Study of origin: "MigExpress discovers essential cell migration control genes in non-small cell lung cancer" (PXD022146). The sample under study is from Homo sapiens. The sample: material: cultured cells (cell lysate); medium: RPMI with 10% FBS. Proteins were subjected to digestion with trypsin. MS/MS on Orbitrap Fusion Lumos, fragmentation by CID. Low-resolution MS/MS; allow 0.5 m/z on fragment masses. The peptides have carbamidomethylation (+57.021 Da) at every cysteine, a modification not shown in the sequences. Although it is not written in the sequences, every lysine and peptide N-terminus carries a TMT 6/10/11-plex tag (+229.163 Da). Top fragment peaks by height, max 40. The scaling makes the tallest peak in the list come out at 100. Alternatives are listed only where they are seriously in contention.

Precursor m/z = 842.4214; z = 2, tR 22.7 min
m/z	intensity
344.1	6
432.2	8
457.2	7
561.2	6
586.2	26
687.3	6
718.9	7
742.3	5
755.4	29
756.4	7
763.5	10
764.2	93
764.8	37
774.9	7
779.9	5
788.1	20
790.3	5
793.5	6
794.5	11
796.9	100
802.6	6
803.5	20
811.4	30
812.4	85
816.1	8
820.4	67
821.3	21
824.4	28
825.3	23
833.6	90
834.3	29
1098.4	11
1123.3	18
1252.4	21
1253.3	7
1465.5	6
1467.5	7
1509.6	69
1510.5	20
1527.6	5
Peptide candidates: {"NLETFCEETRR": "99%"}
Molecular formula: C67[13C]4H115N20[15N]O24S | Mass error: +2.0 ppm | Explained intensity: 36% | Bond coverage: 8 of 10 | Protein: Leucine--tRNA ligase, cytoplasmic (LARS1, Q9P2J5) | Protein positions: 549-559 | Species: Homo sapiens
Assigned peaks: 432.2 = y3 | 561.2 = y4 | 1098.4 = y8 | 344.1 = b1 | 457.2 = b2 | 586.2 = b3 | 687.3 = b4 | 834.3 = b5 | 1123.3 = b7 | 1252.4 = b8 | 1509.6 = b10 | 755.4 = b10 2+ | 833.6 = precursor-H2O 2+ | 1253.3 = b8 M+1 | 1510.5 = b10 M+1